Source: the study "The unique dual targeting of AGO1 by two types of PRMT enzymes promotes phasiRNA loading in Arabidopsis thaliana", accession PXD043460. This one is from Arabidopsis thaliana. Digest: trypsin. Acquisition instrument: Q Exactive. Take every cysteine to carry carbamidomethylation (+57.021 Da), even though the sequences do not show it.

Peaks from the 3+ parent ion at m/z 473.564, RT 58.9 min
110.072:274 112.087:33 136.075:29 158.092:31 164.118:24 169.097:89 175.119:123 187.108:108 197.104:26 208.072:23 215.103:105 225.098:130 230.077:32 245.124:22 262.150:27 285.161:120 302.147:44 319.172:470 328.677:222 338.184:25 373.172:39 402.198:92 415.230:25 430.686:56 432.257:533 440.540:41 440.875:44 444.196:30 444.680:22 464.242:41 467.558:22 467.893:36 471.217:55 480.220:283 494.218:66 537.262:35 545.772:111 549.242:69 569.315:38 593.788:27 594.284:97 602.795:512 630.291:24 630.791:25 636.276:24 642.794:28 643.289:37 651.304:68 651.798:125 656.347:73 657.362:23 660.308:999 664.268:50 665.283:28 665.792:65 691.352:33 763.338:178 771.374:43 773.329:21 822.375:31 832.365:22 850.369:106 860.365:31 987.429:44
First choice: VDNYRDSHLGSR
Confidence: 99%
Modifications: none; Formula: C58H91N21O21; Monoisotopic mass: 1417.6698 Da; Explained intensity: 84%; Cleavages seen: 11 of 11; Measured neutral mass: 1417.670 Da; Specificity: one end was not made by the enzyme; Stretches of unproven order: none
Fragment annotation:
  660.308 y11^2
  432.257 y4
  602.795 y10^2
  319.172 y3
  110.072 H immonium
  328.677 y6^2
  763.338 b6
  225.098 int(SH)
  651.798 y11-NH3^2
  175.119 y1
  285.161 y5^2
  545.772 y9^2
  187.108 a2
  850.369 b7
  215.103 b2
  594.284 y10-NH3^2
  402.198 y10^3
  656.347 y6
  549.242 int(DNYR)
  651.304 y11-H2O^2
  494.218 b8^2
  302.147 y3-NH3
  440.875 y11^3 13C
  987.429 b8
  771.374 y7
  464.242 y8^2
  440.540 y11^3
  569.315 y5
  467.893 prec-NH3^3
  537.262 y9-NH3^2
  112.087 R-NH3 immonium
  230.077 int(DN)
  822.375 a7
  158.092 y1-NH3
  136.075 Y immonium
  593.788 y10-H2O^2
  262.150 y2
  197.104 int(SH-CO)
  338.184 int(SHL)
  415.230 y4-NH3
  245.124 y2-NH3
  832.365 b7-H2O
  467.558 prec-H2O^3